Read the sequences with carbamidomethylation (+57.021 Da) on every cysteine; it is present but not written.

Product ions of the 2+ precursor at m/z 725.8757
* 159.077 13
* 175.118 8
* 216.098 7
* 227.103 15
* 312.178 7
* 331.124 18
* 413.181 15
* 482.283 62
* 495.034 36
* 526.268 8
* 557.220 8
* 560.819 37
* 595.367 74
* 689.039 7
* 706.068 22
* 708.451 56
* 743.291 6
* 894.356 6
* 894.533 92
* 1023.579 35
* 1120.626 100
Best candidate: TGGDPEWLLGLHR, very strong
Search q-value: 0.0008 | Measured neutral mass: 1449.737 Da | Order not fixed by the main ion series: T1-G2, G10-L11
Fragment annotation: b2 = 159.077 | y1 = 175.118 | b3 = 216.098 | internal PE = 227.103 | y2 = 312.178 | b4 = 331.124 | internal PEW = 413.181 | y4 = 482.283 | internal PEWL = 526.268 | b6 = 557.220 | y9^2 = 560.819 | y5 = 595.367 | y6 = 708.451 | y7 = 894.533 | y8 = 1023.579 | y9 = 1120.626

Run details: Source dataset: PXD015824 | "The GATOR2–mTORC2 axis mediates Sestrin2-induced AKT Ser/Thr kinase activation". Species: Homo sapiens. Sample conditions: strain: HepG2; material: cell lysate; extract: anti-Flag pull-down; time: 24 h after adenovirus. enzyme=trypsin. The fragmentation method was HCD, and the measurements were made on Orbitrap Fusion.